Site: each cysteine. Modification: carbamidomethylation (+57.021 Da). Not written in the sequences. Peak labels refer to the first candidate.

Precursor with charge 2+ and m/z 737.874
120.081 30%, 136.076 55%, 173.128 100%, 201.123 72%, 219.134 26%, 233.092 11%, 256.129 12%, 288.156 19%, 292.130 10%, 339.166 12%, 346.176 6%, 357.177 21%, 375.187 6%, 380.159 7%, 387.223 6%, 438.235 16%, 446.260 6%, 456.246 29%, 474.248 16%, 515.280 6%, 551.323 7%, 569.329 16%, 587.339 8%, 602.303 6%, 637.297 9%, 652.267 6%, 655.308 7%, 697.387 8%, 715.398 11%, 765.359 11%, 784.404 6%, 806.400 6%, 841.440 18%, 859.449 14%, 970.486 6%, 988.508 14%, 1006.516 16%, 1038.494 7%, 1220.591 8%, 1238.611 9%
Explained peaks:
120.081	imm. F
136.076	imm. Y
173.128	a2
201.123	b2
219.134	y2
288.156	b3
292.130	SGF internal
357.177	b4-H2O
375.187	b4
387.223	SSVL internal
456.246	b5-H2O
569.329	b6-H2O
587.339	b6
655.308	y6-H2O
697.387	b7-H2O
715.398	b7
841.440	b9-H2O
859.449	b9
988.508	b10-H2O
1006.516	b10
1238.611	b12-H2O
Sequence: TVSSVLQSGFYSLS
Est. probability: 99%
Formula: C66H103N15O23 | Intensity explained: 75% | Backbone bonds with an ion: 8 of 13 | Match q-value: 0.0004 | Measured neutral mass: 1473.733 Da

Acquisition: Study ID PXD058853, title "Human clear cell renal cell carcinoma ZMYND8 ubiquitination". Sampled organism(s): Homo sapiens. The study asks how the ubiquitin ligase adaptor SPOP modifies ZMYND8 in clear cell renal cell carcinoma and drives mTOR inhibitor resistance. For this dataset, tagged ZMYND8 was co-expressed with ubiquitin and SPOP in 293T cells and immunopurified (anti-HA or anti-Flag) to map ubiquitination sites. Sample conditions: strain: HEK293T; material: cell lysate immunoprecipitate; genotype: overexpression of tagged ZMYND8, ubiquitin and SPOP. Proteins were subjected to digestion with trypsin. The experiment used LTQ Orbitrap Elite as its mass spectrometer. Fragment m/z values are singly charged equivalents where a charge could be assigned, and as recorded otherwise.